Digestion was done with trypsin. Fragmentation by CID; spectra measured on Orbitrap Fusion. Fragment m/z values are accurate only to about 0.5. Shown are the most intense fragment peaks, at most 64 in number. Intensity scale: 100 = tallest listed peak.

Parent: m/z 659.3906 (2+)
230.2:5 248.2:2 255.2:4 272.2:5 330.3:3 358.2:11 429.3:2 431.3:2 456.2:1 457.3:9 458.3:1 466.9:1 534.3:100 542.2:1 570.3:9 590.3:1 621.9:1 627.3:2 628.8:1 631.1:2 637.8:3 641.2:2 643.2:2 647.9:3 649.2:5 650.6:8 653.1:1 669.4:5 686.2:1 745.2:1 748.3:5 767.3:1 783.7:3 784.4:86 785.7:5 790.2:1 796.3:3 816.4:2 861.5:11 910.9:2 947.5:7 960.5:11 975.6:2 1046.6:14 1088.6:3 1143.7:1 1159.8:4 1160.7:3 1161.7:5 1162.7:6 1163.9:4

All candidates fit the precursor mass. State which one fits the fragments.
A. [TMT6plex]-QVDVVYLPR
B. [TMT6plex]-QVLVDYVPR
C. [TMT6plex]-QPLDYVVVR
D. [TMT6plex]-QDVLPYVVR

Answer: B

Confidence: 0.99
Peak identities: 534.3: y4 | 784.4: b5 | 1046.6: b7 | 960.5: y8 | 358.2: b1 | 861.5: y7 | 570.3: b3 | 457.3: b2 | 650.6: precursor-H2O++ | 947.5: b6 | 748.3: y6 | 669.4: b4 | 272.2: y2 | 649.2: y5 | 255.2: y2-NH3 | 330.3: a1 | 458.3: b2 13C